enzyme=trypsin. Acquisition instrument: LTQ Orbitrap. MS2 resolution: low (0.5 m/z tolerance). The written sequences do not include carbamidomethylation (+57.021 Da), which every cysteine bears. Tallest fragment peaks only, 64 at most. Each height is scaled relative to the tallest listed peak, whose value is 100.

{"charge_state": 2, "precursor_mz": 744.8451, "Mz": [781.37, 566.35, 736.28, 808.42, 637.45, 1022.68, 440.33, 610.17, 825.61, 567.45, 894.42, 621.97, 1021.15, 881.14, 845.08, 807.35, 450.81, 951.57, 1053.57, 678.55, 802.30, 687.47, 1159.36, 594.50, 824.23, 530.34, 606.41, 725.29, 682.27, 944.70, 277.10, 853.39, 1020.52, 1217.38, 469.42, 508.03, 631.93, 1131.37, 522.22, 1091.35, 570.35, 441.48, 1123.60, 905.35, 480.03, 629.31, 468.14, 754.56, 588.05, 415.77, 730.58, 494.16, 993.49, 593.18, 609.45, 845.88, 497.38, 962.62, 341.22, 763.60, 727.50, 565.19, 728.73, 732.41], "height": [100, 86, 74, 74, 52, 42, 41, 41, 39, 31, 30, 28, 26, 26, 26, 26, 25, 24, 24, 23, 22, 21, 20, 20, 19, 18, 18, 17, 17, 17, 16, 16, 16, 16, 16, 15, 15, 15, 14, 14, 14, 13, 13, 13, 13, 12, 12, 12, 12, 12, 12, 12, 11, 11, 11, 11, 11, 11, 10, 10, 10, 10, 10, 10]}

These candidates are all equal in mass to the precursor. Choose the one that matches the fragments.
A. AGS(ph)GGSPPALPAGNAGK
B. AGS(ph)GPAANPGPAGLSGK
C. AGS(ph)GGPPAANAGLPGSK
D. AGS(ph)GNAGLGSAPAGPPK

Pick D, AGS(ph)GNAGLGSAPAGPPK.

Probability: 99%
Fragment ions:
- y3+, 341.22
- y5+, 469.42
- y6+, 566.35
- y7+, 637.45
- y9+, 781.37
- y10+, 894.42
- y11+, 951.57
- y12+, 1022.68
- b12+, 1020.52
- b13+, 1091.35
- b6-H3PO4+, 440.33
- b7-H3PO4+, 497.38
- b8-H3PO4+, 610.17
- b11-H3PO4+, 825.61
- b11-H2O+, 905.35
- b13-H3PO4+, 993.49
- p-H2O++, 736.28
- b6-H3PO4+ iso1, 441.48
- y6+ iso1, 567.45